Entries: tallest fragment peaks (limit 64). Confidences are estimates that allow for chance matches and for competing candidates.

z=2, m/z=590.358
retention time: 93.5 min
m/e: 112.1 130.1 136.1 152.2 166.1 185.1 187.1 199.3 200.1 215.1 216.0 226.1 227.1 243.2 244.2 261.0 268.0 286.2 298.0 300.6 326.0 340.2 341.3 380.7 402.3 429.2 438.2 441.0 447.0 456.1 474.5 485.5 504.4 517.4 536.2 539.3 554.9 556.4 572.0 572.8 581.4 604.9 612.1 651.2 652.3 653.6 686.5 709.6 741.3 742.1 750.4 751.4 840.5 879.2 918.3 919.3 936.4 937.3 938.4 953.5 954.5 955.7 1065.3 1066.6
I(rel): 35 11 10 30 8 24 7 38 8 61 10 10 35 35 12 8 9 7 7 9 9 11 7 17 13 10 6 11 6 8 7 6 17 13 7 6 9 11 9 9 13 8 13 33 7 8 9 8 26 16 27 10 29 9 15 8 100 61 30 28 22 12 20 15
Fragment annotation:
y6	612.1
y7	741.3
y8	840.5
y9	953.5
y10	1066.6
b2	227.1
b3	340.2
a2	199.3
prec-H2O^2+	581.4
y7 iso1	742.1
Peptide candidates: {"LLLVEGSIAEK[Label:13C(6)15N(2)]": "very strong, 99%"}
Mods: a heavy SILAC label on K11 | Calculated mass: 1178.7002 Da | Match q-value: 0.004 | Source protein: Secreted frizzled-related protein 3 (FRZB, A0A4X1SQG3) | Neutral mass: 1178.701 Da | Residues whose order the peaks leave open: G6-K11

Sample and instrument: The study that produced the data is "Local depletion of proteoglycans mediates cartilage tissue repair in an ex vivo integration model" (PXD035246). Taxonomy: Sus scrofa domesticus. Cleavage enzyme: trypsin. The peptide ions were fragmented by HCD; the mass spectrometer was Orbitrap Fusion Lumos. Low-resolution MS/MS; allow 0.5 m/z on fragment masses.